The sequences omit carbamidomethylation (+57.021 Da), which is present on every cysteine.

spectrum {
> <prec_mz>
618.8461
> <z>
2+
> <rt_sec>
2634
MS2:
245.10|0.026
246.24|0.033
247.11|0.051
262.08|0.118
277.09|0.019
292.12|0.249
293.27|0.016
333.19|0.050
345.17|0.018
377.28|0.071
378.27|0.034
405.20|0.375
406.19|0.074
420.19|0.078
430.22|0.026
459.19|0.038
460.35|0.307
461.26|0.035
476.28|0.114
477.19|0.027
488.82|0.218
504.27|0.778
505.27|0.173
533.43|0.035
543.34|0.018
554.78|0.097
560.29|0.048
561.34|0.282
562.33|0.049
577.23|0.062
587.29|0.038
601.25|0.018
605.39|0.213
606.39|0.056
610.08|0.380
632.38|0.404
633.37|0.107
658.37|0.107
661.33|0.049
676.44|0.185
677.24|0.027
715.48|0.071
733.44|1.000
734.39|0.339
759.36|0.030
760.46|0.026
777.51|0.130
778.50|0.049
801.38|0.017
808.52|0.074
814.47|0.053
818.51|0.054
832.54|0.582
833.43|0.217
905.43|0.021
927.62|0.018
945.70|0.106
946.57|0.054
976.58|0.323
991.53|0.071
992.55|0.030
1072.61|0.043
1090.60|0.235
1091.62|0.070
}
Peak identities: 246.24: y2+ +VK, 460.35: y4+ +DV, 561.34: y5+ +T, 632.38: y6+ +A, 733.44: y7+ +T, 832.54: y8+ +V, 945.70: y9+ +L, 554.78: y10++ +Y, 292.12: b3+ +GAY, 405.20: b4+ +L, 504.27: b5+ +V, 605.39: b6+ +T, 676.44: b7+ +A, 777.51: b8+ +T, 991.53: b10+ +DV, 1090.60: b11+ +V, 543.34: y5-H2O+, 715.48: y7-H2O+, 814.47: y8-H2O+, 927.62: y9-H2O+, 587.29: b6-H2O+, 658.37: b7-H2O+, 759.36: b8-H2O+, 1072.61: b11-H2O+, 377.28: a4+, 476.28: a5+, 610.08: precursor-H2O++, 406.19: b4+ isotope, 461.26: y4+ isotope, 505.27: b5+ isotope, 562.33: y5+ isotope, 606.39: b6+ isotope, 633.37: y6+ isotope, 677.24: b7+ isotope, 734.39: y7+ isotope, 778.50: b8+ isotope, 833.43: y8+ isotope, 946.57: y9+ isotope, 992.55: b10+ isotope
Candidates, best first:
1. GAYLVTATDVVK [99%]
Calculated mass: 1235.6762 Da | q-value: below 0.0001 | Neutral mass: 1235.678 Da | Order not fixed by the main ion series: G1-A2, D9-V10

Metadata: In terms of species, the sample is from Cutibacterium granulosum DSM 20700. enzyme=trypsin. Precursors were fragmented using CID; instrument: Orbitrap Fusion Lumos. MS2 resolution: low (0.5 m/z tolerance).